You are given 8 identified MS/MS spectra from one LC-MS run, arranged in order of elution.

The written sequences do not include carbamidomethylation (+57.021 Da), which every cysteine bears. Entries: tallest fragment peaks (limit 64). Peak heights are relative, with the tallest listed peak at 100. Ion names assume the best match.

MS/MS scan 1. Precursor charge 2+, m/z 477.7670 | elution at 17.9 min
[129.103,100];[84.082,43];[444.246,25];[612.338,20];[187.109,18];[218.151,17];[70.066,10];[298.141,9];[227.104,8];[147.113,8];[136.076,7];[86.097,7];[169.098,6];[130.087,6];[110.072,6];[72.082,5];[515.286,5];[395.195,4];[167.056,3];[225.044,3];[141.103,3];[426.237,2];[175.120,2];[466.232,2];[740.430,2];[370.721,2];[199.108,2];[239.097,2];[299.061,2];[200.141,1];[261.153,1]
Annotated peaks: 147.113 [y1 +K] | 218.151 [y2 +A] | 444.246 [y4 +PE] | 515.286 [y5 +A] | 612.338 [y6 +P] | 740.430 [y7 +K] | 370.721 [y7^2] | 129.103 [y1-H2O] | 130.087 [y1-NH3] | 200.141 [y2-H2O] | 426.237 [y4-H2O] | 187.109 [a2] | 298.141 [internal APE] | 395.195 [internal PAPE] | 466.232 [internal PAPEA] | 70.066 [imm. P] | 72.082 [imm. V] | 84.082 [imm. K-NH3]
Best match: DVKPAPEAK
Probability: 0.99
Close rivals: none in contention
Monoisotopic mass: 953.5182 Da | Bond coverage: 6 of 8

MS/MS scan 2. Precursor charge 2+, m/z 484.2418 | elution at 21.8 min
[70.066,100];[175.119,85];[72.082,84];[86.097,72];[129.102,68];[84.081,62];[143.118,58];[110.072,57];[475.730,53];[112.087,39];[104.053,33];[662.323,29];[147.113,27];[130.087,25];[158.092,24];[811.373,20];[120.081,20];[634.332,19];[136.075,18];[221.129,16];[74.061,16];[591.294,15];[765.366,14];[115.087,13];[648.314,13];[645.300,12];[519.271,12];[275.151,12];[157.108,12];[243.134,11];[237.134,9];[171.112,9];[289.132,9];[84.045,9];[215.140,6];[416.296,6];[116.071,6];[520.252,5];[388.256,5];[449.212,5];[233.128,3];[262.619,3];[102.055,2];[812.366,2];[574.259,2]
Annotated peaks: 175.119 [y1 +R] | 519.271 [y5] | 648.314 [y6 +E] | 811.373 [y7 +Y] | 449.212 [b3 +RYE] | 520.252 [b4 +A] | 591.294 [b5 +A] | 662.323 [b6 +A] | 157.108 [y1-H2O] | 158.092 [y1-NH3] | 289.132 [y2-NH3] | 574.259 [b5-NH3] | 645.300 [b6-NH3] | 634.332 [a6] | 475.730 [precursor-NH3^2] | 84.045 [imm. E-H2O] | 102.055 [imm. E] | 104.053 [imm. M] | 112.087 [imm. R-NH3] | 136.075 [imm. Y]
Best match: RYEAAAMR
Probability: 0.99
Close rivals: none in contention
Monoisotopic mass: 966.4705 Da | Bond coverage: 7 of 7

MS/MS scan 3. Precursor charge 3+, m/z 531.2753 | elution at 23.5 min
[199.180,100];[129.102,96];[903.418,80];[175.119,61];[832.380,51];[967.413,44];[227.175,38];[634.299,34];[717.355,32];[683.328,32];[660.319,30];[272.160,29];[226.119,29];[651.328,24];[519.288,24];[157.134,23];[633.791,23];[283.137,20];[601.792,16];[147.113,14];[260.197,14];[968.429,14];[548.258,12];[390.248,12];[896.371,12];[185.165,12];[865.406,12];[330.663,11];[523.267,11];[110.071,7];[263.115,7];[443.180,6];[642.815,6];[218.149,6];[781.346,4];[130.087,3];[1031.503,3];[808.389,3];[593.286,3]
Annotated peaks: 175.119 [y1 +R] | 390.248 [y3 +SK] | 519.288 [y4 +E] | 781.346 [y6 +M[+15.9949]D] | 896.371 [y7 +D] | 967.413 [y8 +A] | 548.258 [y9^2 +K] | 633.791 [y11^2 +GN] | 683.328 [y12^2 +V] | 227.175 [b2 +IL] | 601.792 [b11^2] | 717.355 [y6-CH4SO] | 832.380 [y7-CH4SO] | 903.418 [y8-CH4SO] | 651.328 [y12-CH4SO^2] | 199.180 [a2]
Best match: ILVGNKADM[+15.9949]DESKR
Probability: 0.99
Close rivals: none in contention
Monoisotopic mass: 1590.8036 Da | Bond coverage: 9 of 13

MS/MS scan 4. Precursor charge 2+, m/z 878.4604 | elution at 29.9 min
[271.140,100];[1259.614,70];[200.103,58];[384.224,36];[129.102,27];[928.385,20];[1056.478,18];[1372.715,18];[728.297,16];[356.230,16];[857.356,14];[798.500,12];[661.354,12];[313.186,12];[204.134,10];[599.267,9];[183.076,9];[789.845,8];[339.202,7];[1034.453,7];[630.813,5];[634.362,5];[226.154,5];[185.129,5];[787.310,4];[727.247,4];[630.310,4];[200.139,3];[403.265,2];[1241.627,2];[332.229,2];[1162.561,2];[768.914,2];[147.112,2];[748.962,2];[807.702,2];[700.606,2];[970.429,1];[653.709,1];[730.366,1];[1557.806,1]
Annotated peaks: 147.112 [y1 +K] | 204.134 [y2 +G] | 332.229 [y3 +K] | 403.265 [y4 +A] | 661.354 [y6 +EE] | 1034.453 [y9 +EED] | 1162.561 [y10 +K] | 1259.614 [y11 +P] | 630.310 [y11^2] | 200.103 [b2 +AQ] | 271.140 [b3 +A] | 384.224 [b4 +I] | 129.102 [y1-H2O] | 183.076 [b2-NH3] | 356.230 [a4] | 185.129 [internal AI] | 200.139 [internal AK] | 226.154 [internal PK] | 313.186 [internal QAI] | 599.267 [internal PKEED] | 630.813 [y11^2 13C]
Best match: AQAILPKEEDEEAKGK
Probability: 0.99
Close rivals: none in contention
Monoisotopic mass: 1754.9050 Da | Bond coverage: 11 of 15

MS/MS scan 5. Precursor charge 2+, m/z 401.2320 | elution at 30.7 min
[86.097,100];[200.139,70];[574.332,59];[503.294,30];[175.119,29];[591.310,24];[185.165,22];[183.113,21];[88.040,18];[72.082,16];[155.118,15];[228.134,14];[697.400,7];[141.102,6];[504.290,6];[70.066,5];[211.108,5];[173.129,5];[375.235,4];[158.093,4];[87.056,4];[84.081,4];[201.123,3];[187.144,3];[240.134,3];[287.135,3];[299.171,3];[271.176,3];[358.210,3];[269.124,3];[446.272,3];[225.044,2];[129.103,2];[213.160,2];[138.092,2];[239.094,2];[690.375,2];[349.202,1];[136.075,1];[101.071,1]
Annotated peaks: 175.119 [y1 +R] | 375.235 [y3 +SI] | 446.272 [y4 +A] | 503.294 [y5 +G] | 574.332 [y6 +A] | 228.134 [b2 +NL] | 299.171 [b3 +A] | 158.093 [y1-NH3] | 358.210 [y3-NH3] | 211.108 [b2-NH3] | 87.056 [a1] | 200.139 [a2] | 271.176 [a3] | 173.129 [internal SI-CO] | 183.113 [internal SI-H2O] | 201.123 [internal SI] | 287.135 [internal AGAS] | 86.097 [imm. L/I]
Best match: NLAGASIR
Probability: 0.99
Close rivals: none in contention
Monoisotopic mass: 800.4505 Da | Bond coverage: 5 of 7

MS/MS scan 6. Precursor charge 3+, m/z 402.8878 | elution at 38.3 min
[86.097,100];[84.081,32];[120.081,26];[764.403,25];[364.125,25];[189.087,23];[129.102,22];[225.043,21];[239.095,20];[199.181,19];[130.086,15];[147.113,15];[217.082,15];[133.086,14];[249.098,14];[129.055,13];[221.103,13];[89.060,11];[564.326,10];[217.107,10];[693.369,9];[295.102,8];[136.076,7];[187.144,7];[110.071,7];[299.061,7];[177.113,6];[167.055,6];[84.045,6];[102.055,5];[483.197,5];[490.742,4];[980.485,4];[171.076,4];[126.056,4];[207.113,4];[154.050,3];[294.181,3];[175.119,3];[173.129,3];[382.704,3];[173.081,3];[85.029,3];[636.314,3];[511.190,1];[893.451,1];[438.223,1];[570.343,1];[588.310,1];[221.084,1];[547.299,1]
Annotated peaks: 147.113 [y1 +K] | 294.181 [y2 +F] | 564.326 [y4 +NR] | 693.369 [y5 +E] | 764.403 [y6 +A] | 382.704 [y6^2] | 893.451 [y7 +E] | 980.485 [y8 +S] | 490.742 [y8^2] | 129.102 [y1-H2O] | 130.086 [y1-NH3] | 547.299 [y4-NH3] | 438.223 [y7-H2O^2] | 199.181 [a2] | 189.087 [internal SE-CO] | 217.082 [internal SE] | 84.045 [imm. E-H2O] | 84.081 [imm. K-NH3] | 86.097 [imm. L/I] | 102.055 [imm. E] | 120.081 [imm. F]
Best match: LLSEAENRFK
Probability: 0.99
Close rivals: none in contention
Monoisotopic mass: 1205.6404 Da | Bond coverage: 7 of 9

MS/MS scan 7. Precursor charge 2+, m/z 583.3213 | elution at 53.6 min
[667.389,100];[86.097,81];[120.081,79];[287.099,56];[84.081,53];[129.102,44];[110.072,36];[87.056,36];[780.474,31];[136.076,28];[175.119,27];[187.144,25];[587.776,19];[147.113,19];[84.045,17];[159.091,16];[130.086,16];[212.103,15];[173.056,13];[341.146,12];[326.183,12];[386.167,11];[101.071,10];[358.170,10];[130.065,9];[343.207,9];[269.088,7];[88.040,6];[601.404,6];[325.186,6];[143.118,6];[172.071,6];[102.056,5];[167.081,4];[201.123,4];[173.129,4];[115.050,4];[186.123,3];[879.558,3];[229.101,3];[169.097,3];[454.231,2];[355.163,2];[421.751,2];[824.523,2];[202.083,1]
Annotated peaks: 175.119 [y1 +R] | 343.207 [y3 +PA] | 667.389 [y6 +PNL] | 780.474 [y7 +L] | 173.056 [b2 +DG] | 287.099 [b3 +N] | 386.167 [b4 +V] | 326.183 [y3-NH3] | 269.088 [b3-H2O] | 88.040 [a1] | 358.170 [a4] | 169.097 [internal PA] | 172.071 [internal GN] | 212.103 [internal PN] | 325.186 [internal LPN] | 86.097 [imm. L/I] | 87.056 [imm. N]
Best match: DGNVLPNLPAR
Probability: 0.99
Close rivals: none in contention
Monoisotopic mass: 1164.6251 Da | Bond coverage: 6 of 10

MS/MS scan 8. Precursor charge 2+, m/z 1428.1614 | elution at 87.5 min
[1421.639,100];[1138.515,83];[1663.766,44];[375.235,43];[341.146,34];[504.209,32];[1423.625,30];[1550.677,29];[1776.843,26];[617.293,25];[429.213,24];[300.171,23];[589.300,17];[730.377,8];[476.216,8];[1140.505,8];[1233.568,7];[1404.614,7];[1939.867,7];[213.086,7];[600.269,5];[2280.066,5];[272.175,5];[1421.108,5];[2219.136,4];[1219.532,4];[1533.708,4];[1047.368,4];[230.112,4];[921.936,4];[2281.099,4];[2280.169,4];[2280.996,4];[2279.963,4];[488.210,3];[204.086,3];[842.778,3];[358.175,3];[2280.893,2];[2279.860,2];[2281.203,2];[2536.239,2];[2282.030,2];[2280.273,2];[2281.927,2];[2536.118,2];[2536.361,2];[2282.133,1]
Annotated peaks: 375.235 [y3 +ISR] | 1138.515 [y11] | 1421.639 [y14 +PAD] | 1550.677 [y15 +E] | 1663.766 [y16 +I] | 1776.843 [y17 +I] | 300.171 [b2 +LW] | 429.213 [b3 +E] | 1404.614 [y14-NH3] | 272.175 [a2] | 213.086 [internal PD] | 341.146 [internal PDQ] | 504.209 [internal PDQY] | 617.293 [internal PDQYI] | 730.377 [internal PDQYII]
Best match: LWEFPDQYIIEPADGSGSSCLDISR
Probability: 0.90
Close rivals: none in contention
Monoisotopic mass: 2854.3120 Da | Bond coverage: 8 of 24

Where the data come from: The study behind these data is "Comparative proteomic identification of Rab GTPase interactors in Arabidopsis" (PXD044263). Sample: Arabidopsis thaliana. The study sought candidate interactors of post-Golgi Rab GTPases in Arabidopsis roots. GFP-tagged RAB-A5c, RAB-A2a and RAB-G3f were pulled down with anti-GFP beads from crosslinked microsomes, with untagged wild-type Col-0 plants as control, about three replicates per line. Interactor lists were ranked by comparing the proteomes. Recorded for this sample: strain: Col-0; material: roots; treatment: naphthyl acetic acid; dose: 5 µM; time: 3 days after treatment (17 days growth); medium: 0.3x Murashige and Skoog, 1% sucrose, liquid; extract: anti-GFP co-immunoprecipitation of crosslinked microsomes. Proteins were cut into peptides with trypsin. Note that the instrument was Q Exactive.